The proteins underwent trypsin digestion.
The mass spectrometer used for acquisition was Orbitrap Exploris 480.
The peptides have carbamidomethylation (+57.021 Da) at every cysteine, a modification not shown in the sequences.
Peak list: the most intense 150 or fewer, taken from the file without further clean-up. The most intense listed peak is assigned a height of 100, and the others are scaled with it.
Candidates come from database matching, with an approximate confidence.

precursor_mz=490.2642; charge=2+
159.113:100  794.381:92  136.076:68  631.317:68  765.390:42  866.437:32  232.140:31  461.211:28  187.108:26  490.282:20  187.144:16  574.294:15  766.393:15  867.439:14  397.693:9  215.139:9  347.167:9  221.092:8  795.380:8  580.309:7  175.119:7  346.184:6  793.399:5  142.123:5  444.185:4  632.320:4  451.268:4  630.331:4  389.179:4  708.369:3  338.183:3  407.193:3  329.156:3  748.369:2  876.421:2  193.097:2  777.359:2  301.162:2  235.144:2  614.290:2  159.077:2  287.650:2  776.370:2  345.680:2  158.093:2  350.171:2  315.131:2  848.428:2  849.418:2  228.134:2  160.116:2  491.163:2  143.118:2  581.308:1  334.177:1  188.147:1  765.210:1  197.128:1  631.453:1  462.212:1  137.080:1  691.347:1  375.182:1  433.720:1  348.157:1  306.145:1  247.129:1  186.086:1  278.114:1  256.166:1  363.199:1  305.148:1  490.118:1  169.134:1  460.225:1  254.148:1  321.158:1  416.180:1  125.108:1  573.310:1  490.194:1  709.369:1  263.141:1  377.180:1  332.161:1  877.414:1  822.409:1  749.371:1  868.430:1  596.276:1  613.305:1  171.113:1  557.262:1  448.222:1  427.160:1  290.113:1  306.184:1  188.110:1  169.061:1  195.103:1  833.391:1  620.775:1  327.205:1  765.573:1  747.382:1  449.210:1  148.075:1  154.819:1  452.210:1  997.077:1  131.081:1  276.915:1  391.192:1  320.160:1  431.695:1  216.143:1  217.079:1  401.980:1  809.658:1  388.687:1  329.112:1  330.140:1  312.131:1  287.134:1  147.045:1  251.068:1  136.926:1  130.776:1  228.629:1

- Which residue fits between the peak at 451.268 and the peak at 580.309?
  Observed 129.041, residue mass 129.043, matched to glutamate (E).

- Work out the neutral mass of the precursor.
  It is 978.514 Da, since (m/z − 1.00728) × 2 gives that value.

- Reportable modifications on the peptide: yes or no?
  None.

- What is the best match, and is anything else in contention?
  ITGQEIYR
Match confidence: 99%
Other candidates: none

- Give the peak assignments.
  175.119 y1, 338.183 y2, 451.268 y3, 580.309 y4, 708.369 y5, 765.390 y6, 866.437 y7, 433.720 y7(2+), 215.139 b2, 158.093 y1-NH3, 321.158 y2-NH3, 691.347 y5-NH3, 345.680 y5-H2O(2+), 747.382 y6-H2O, 748.369 y6-NH3, 848.428 y7-H2O, 849.418 y7-NH3, 197.128 b2-H2O, 254.148 b3-H2O, 187.144 a2, 287.134 internal-TGQ, 315.131 internal-GQE, 416.180 internal-TGQE, 136.076 imm(Y), 137.080 imm(Y)+i, 188.147 a2+i, 216.143 b2+i, 581.308 y4+i, 709.369 y5+i, 749.371 y6-NH3+i, 766.393 y6+i, 867.439 y7+i
Looks chimeric with: SVYGINNGR [z=2] - 187.108 b2, 232.140 y2, 346.184 y3, 350.171 b3, 407.193 b4, 460.225 y4, 573.310 y5, 630.331 y6, 793.399 y7